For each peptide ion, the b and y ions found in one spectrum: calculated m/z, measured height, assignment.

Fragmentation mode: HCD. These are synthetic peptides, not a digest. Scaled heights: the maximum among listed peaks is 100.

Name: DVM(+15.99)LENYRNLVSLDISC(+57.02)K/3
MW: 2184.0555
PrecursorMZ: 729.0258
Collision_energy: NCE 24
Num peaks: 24
147.113 10 y1
215.103 25 b2
307.143 5 y2
362.138 45 b3
394.175 10 y3
461.239 5 y8++
475.222 10 b4
507.260 15 y4
576.261 30 b9++
604.265 10 b5
622.286 25 y5
632.803 65 b10++
652.853 10 y11++
682.337 20 b11++
725.853 5 b12++
734.385 15 y12++
735.371 15 y6
791.406 35 y13++
822.403 95 y7
855.928 65 y14++
912.470 100 y15++
921.471 35 y8
985.987 80 y16++
1151.515 10 b9

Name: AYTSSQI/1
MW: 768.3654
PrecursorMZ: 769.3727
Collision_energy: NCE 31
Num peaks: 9
235.108 100 b2
260.160 47 y2
336.155 64 b3
347.193 29 y3
423.187 12 b4
434.225 12 y4
510.219 10 b5
535.272 10 y5
638.278 13 b6

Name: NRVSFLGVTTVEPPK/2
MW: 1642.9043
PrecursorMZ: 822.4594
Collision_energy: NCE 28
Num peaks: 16
147.113 5 y1
244.166 12 y2
341.218 100 y3
437.251 2 b8++
470.261 7 y4
652.354 2 b12++
700.880 3 b13++
717.404 3 b6
771.425 3 y7
873.494 6 b8
927.515 2 y9
974.542 3 b9
1075.589 6 b10
1174.658 13 b11
1303.700 85 b12
1373.767 3 y13

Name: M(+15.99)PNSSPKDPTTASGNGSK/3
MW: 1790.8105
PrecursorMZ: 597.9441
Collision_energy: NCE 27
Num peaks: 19
245.095 38 b2
437.192 38 b8++
460.228 100 y10++
485.719 31 b9++
536.242 31 b10++
549.263 85 y6
586.766 31 b11++
620.300 38 y7
630.315 38 y13++
673.831 38 y14++
717.347 38 y15++
721.348 46 y8
774.368 69 y16++
822.395 38 y9
822.895 54 y17++
873.377 38 b8
919.448 31 y10
970.430 23 b9
1034.475 31 y11

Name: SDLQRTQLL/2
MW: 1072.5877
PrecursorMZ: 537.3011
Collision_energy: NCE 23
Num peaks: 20
132.102 20 y1
203.066 17 b2
245.186 52 y2
316.150 14 b3
351.182 1 b6++
373.245 4 y3
415.212 45 b7++
436.272 28 y7++
444.209 5 b4
471.754 100 b8++
474.292 5 y4
493.785 2 y8++
600.310 16 b5
630.393 27 y5
701.358 13 b6
758.452 36 y6
829.416 96 b7
871.536 18 y7
942.500 34 b8
986.563 2 y8

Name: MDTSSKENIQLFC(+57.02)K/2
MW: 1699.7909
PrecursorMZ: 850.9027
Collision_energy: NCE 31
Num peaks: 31
147.113 19 y1
247.075 34 b2
307.143 100 y2
348.122 14 b3
435.154 2 b4
454.212 68 y3
503.729 2 b9++
522.186 2 b5
567.296 36 y4
567.758 13 b10++
590.313 9 y9++
624.300 7 b11++
633.829 13 y10++
650.281 9 b6
677.345 25 y11++
695.354 27 y5
727.869 54 y12++
779.324 15 b7
785.383 20 y13++
808.439 12 y6
893.367 14 b8
922.482 26 y7
1006.451 22 b9
1051.524 46 y8
1134.510 19 b10
1179.619 21 y9
1247.594 14 b11
1266.651 20 y10
1353.683 11 y11
1394.662 9 b12
1454.731 2 y12

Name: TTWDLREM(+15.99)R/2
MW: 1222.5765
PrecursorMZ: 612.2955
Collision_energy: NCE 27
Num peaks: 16
175.119 9 y1
203.103 12 b2
304.153 1 y4++
322.154 46 y2
360.695 100 y5++
387.201 2 b6++
418.208 6 y6++
451.197 4 y3
504.209 6 b4
511.248 9 y7++
561.772 6 y8++
720.382 4 y5
773.394 7 b6
835.409 2 y6
902.437 57 b7
1049.472 6 b8